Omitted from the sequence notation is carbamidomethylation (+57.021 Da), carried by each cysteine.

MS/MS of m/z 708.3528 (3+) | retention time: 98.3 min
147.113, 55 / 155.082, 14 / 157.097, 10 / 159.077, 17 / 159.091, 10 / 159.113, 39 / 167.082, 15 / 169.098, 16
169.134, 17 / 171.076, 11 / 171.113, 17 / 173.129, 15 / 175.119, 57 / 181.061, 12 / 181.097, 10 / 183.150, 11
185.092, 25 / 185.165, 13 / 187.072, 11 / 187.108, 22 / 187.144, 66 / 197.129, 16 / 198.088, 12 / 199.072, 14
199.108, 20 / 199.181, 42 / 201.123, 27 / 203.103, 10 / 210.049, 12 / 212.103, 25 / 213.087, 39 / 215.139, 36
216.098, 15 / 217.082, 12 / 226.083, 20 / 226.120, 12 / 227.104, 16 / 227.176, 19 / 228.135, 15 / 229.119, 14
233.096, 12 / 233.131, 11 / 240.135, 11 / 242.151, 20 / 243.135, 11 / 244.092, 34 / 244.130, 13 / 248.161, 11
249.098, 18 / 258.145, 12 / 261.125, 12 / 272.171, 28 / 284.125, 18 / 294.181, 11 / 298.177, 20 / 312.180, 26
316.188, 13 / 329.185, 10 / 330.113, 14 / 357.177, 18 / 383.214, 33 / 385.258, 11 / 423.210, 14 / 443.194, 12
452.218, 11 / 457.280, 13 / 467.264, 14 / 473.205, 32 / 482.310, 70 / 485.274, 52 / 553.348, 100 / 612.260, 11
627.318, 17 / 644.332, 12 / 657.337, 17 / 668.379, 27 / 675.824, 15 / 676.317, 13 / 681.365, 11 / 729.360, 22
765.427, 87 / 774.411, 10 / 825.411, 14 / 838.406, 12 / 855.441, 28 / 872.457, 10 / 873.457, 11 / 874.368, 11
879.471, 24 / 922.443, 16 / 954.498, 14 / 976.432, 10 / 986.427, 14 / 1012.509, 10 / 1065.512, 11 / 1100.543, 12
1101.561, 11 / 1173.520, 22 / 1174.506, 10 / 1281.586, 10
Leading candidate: KDQIPM(+15.99)LDTGENPDAPLPR, almost certain, 99%
PTMs: oxidation on M6; Chemical formula: C90H147N25O32S; Error: +0.0 ppm; Matched intensity: 34%; Source protein: V-type proton ATPase 116 kDa subunit a 1 (unc-32, P30628); Protein positions: 86-104; Neutral mass: 2122.037 Da; Order not shown by the fragments: K1-D2, Q3-I4, P5-M6, L7-E11
Assignments:
ion	m/z
y1	175.119
b2-18	226.120
b2-17	227.104
b2	244.130
y2	272.171
int(PDA)	284.125
int(DQI)	357.177
y7^2+	383.214
y3	385.258
a4	457.280
b4-18	467.264
int(PM(+15.99)LD)	473.205
y4	482.310
b4	485.274
y5	553.348
y17^3+	627.318
y6	668.379
b6	729.360
y7	765.427
b7-17	825.411
y8	879.471

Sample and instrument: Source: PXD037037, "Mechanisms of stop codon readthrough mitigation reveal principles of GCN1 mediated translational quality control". Species listed for the study: Caenorhabditis elegans and Homo sapiens. Digestion was done with trypsin. Tandem mass spectra were obtained on Q Exactive HF by means of HCD fragmentation.